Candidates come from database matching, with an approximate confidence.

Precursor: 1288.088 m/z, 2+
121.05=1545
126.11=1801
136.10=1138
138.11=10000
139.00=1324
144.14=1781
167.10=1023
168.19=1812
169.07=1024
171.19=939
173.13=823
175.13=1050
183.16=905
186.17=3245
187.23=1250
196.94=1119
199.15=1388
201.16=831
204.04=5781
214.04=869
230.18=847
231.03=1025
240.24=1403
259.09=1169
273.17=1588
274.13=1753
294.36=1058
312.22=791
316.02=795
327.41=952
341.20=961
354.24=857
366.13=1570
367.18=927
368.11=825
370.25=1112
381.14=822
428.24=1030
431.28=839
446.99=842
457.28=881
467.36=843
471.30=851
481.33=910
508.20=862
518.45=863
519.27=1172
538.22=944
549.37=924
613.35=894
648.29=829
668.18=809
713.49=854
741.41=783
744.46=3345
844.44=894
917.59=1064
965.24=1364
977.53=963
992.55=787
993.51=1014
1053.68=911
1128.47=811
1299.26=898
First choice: unidentified
Neutral mass: 2574.161 Da

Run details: The material is from Mus musculus. MS used: Orbitrap Fusion Lumos. MS2 resolution: low (0.5 m/z tolerance).